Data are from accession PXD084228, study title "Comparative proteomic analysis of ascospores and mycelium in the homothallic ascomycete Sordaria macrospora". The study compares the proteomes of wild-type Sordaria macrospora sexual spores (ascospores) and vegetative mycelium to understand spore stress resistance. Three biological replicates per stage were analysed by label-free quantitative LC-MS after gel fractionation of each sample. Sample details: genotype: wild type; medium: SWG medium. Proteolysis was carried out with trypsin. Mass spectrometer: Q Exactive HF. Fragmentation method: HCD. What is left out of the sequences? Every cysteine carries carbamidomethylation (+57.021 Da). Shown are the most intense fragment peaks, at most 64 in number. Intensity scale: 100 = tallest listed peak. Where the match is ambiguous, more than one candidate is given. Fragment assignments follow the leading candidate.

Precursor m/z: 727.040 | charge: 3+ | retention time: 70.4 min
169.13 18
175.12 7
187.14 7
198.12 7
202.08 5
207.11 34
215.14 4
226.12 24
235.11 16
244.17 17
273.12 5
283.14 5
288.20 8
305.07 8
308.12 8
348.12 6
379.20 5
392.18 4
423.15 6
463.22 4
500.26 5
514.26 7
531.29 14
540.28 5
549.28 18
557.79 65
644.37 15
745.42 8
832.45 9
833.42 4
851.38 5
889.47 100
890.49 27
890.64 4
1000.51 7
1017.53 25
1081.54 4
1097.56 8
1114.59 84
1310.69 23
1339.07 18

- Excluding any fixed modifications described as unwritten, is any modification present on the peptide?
  No modifications to list.

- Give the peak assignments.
  175.12 (y(1)) | 187.14 (internal TL-CO) | 198.12 (internal PQ-CO) | 207.11 (a(2)) | 215.14 (internal TL) | 226.12 (internal PQ) | 235.11 (b(2)) | 273.12 (internal QGS) | 283.14 (internal PQG) | 288.20 (y(2)) | 308.12 (internal SYG) | 423.15 (internal DSYG) | 463.22 (b(4)) | 500.26 (y(9)-H2O 2+) | 514.26 (y(4)-NH3) | 531.29 (y(4)) | 549.28 (y(10)-NH3 2+) | 557.79 (y(10) 2+) | 644.37 (y(5)) | 745.42 (y(6)) | 832.45 (y(7)) | 889.47 (y(8)) | 1000.51 (y(9)-NH3) | 1017.53 (y(9)) | 1097.56 (y(10)-NH3) | 1114.59 (y(10))

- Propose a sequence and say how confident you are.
  1) AYLDSYGVPVPQGSTLNELR 99%

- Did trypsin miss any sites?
  The peptide contains none.

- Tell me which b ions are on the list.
  b2 and b4.

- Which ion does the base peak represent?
  m/z 889.47 is labelled y(8), which refers to the last 8 residues (GSTLNELR), charge 1+.

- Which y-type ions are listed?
  y1, y2, y4, y5, y6, y7, y8, y9 and y10.